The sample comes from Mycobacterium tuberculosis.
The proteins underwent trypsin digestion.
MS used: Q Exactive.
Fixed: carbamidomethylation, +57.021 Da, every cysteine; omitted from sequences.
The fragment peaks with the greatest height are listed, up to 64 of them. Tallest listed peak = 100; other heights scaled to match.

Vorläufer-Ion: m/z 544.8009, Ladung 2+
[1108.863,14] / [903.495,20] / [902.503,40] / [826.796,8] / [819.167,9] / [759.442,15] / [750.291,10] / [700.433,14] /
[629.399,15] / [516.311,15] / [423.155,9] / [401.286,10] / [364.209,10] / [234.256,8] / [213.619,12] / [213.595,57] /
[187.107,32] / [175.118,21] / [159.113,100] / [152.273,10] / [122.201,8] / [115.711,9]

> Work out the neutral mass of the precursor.
First m/z − 1.00728, then × 2: 1087.587 Da.

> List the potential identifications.
SVSDALDILR
Chance of being right: 99%

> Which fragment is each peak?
[(159.113, "a2"), (902.503, "y8"), (187.107, "b2"), (175.118, "y1"), (629.399, "y5"), (516.311, "y4"), (700.433, "y6"), (401.286, "y3")]

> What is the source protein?
Large ribosomal subunit protein uL22 (rplV, P9WHC1), residues 38 to 47.

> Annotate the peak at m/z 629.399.
Ion y5 is the peak at m/z 629.399: the last 5 residues (LDILR), charge 1+.

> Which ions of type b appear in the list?
b2.

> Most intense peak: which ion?
At m/z 159.113: a2, corresponding to the first 2 residues (SV), charge 1+, minus CO.